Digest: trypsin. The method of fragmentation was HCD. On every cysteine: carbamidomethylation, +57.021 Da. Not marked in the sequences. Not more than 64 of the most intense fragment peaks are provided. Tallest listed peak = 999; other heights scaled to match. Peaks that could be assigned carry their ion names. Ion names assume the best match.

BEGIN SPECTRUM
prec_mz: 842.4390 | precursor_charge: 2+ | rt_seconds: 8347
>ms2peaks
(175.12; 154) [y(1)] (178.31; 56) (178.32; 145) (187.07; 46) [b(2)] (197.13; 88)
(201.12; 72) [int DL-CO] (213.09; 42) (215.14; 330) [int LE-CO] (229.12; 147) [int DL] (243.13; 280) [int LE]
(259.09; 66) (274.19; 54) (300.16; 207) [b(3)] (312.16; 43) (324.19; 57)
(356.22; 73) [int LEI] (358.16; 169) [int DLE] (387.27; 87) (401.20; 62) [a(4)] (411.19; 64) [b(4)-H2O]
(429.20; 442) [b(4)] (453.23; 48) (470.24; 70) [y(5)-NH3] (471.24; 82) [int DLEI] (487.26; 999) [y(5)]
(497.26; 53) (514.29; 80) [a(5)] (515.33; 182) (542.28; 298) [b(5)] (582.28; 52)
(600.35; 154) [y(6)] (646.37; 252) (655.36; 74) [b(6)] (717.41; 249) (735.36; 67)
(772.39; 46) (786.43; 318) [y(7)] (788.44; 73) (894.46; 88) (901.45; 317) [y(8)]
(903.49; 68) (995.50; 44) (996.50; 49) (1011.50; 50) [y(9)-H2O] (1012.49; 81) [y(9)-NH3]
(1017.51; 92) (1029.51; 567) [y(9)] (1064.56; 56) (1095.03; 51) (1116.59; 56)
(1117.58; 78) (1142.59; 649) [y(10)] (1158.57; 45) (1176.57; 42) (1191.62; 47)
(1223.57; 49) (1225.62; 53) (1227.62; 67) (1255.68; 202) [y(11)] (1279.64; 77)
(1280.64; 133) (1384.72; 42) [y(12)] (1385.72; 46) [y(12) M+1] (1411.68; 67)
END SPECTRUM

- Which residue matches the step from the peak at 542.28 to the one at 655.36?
  A difference of 113.08 is observed; it matches leucine or isoleucine (L/I), residue mass 113.08.

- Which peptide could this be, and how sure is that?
  ADLEIIQDWIPAGSR
Chance of being right: 99%

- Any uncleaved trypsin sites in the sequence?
  Zero missed sites.

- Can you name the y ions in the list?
  y1, y5, y6, y7, y8, y9, y10, y11 and y12.

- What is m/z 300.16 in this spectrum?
  The peak at m/z 300.16 is assigned to b(3), which represents the first 3 residues (ADL), charge 1+.